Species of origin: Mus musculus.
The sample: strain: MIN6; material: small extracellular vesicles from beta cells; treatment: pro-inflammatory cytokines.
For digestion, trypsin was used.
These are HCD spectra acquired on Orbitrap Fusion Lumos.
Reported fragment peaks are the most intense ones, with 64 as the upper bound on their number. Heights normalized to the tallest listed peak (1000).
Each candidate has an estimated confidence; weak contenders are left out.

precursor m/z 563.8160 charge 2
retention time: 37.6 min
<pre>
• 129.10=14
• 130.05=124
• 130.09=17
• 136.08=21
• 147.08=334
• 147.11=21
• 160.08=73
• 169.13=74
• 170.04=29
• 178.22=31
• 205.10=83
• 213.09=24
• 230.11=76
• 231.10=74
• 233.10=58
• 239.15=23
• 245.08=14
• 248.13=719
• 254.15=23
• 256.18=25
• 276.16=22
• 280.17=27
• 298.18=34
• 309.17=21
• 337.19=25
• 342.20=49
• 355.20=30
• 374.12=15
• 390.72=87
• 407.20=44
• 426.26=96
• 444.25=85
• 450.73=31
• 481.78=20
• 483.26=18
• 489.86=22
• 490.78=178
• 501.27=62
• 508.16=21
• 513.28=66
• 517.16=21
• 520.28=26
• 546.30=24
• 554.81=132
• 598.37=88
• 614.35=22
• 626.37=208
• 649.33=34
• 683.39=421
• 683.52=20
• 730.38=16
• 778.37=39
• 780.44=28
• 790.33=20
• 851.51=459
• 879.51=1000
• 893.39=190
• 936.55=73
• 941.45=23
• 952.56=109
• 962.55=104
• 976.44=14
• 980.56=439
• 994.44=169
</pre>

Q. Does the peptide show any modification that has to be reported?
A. No, nothing to report.

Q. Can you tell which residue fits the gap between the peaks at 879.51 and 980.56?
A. Measured gap 101.05 versus residue mass 101.05: a match to threonine (T).

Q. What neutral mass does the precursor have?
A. By the relation M = (m/z − 1.00728) × 2, M is 1125.617 Da.

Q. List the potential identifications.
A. VREQLGPVTQ
Probability: 0.99

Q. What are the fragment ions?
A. 130.05 y_1-17, 147.08 y_1, 230.11 y_2-18, 231.10 y_2-17, 239.15 b_2-17, 248.13 y_2, 254.15 int GPV, 256.18 b_2, 280.17 int PVT-18, 298.18 int PVT, 342.20 b_6(2+), 355.20 int GPVT, 390.72 b_7(2+), 444.25 y_4, 481.78 b_9-18(2+), 483.26 y_5-18, 490.78 b_9(2+), 501.27 y_5, 513.28 b_4, 554.81 precursor-18(2+), 598.37 a_5, 614.35 y_6, 626.37 b_5, 683.39 b_6, 780.44 b_7, 851.51 a_8, 879.51 b_8, 952.56 a_9, 962.55 b_9-18, 980.56 b_9

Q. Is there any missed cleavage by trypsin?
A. Yes; the enzyme missed 1, after R2.

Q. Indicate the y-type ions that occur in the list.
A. y1, y2, y4, y5 and y6.